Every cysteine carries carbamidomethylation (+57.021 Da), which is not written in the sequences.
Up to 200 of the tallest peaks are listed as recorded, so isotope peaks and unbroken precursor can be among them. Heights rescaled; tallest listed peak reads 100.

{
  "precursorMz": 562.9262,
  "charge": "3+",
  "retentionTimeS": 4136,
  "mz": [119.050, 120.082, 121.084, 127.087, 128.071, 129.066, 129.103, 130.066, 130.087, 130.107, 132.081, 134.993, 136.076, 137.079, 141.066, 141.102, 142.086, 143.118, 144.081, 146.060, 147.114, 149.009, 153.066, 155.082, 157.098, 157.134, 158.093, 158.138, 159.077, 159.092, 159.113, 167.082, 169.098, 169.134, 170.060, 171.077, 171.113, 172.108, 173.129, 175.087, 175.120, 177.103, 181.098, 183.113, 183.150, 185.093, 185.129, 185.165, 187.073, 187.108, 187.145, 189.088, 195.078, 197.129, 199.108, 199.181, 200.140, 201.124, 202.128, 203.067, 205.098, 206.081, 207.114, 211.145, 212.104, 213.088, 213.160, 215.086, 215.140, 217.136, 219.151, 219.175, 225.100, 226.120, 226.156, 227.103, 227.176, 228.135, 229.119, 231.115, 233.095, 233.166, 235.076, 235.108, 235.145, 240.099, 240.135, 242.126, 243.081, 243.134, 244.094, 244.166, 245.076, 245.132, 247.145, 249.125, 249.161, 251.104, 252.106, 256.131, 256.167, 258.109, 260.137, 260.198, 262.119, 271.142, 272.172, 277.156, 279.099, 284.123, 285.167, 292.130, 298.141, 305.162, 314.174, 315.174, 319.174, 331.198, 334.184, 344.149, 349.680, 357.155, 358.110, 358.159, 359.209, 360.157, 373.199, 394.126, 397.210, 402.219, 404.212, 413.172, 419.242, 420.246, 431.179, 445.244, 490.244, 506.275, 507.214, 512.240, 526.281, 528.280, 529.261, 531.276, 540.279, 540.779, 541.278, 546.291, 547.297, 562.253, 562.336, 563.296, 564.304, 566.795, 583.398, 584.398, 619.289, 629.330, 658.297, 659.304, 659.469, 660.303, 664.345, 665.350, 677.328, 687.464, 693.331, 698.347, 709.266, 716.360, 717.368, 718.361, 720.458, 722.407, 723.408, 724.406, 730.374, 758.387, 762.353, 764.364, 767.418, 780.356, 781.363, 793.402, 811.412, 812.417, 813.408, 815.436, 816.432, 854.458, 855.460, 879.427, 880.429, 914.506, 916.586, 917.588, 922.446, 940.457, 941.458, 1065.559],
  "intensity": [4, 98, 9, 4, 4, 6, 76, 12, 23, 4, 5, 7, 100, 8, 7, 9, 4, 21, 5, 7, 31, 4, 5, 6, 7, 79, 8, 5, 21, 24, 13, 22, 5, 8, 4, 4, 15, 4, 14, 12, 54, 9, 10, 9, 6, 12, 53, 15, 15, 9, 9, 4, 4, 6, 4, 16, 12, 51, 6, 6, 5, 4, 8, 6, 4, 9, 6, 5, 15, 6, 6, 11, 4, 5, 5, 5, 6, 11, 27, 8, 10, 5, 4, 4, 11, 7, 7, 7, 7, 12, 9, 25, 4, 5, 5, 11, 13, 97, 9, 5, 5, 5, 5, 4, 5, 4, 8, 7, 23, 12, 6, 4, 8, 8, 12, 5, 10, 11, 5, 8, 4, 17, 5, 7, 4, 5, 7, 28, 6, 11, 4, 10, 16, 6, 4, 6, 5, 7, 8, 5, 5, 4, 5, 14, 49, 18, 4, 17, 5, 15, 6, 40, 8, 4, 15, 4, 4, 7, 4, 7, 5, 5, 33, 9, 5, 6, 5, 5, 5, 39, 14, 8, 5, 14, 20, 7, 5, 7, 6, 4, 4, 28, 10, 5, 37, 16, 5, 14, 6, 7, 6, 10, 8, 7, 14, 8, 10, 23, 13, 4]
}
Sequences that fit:
  DYDIDSVVSM[+15.9949]TNSPK	0.99
Modified residues: oxidation on M10 | Mass error: +6.7 ppm | Share of listed intensity explained: 27% | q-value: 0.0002 | From protein: Nitrite oxidoreductase subunit A (narG, Q1PZD8) | Location: 491-505 | Neutral mass: 1685.757 Da | Order not shown by the fragments: D1-Y2, D5-S6
Annotation: 129.103 = y_1-H2O | 130.087 = y_1-NH3 | 130.107 = y_1-H2O iso1 | 136.076 = Y immonium | 137.079 = Y immonium iso1 | 147.114 = y_1 | 157.098 = y_3-H2O²⁺ | 226.156 = y_2-H2O | 244.166 = y_2 | 251.104 = a_2 | 252.106 = a_2 iso1 | 279.099 = b_2 | 314.174 = y_3-NH3 | 315.174 = y_3-NH3 iso1 | 331.198 = y_3 | 344.149 = int(DID) | 394.126 = b_3 | 431.179 = int(DIDS) | 445.244 = y_4 | 507.214 = b_4 | 528.280 = y_5-H2O | 529.261 = y_5-NH3 | 546.291 = y_5 | 547.297 = y_5 iso1 | 629.330 = y_6-CH4SO | 693.331 = y_6 | 709.266 = b_6 | 716.360 = y_7-CH4SO | 717.368 = y_7-CH4SO iso1 | 762.353 = y_7-H2O | 780.356 = y_7 | 781.363 = y_7 iso1 | 879.427 = y_8 | 880.429 = y_8 iso1
Probable co-eluting peptide: GFGFVEMPSR, 2+, precursor 563.77. Ions: 175.120 = y_1 | 205.098 = b_2 | 262.119 = b_3 | 490.244 = y_4 | 619.289 = y_5 | 718.361 = y_6 | 922.446 = y_8

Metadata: Species in the dataset: Candidatus Kuenenia stuttgartensis and Candidatus Brocadia sapporoensis. Protease used: trypsin. MS instrument: Q Exactive | fragmentation: HCD.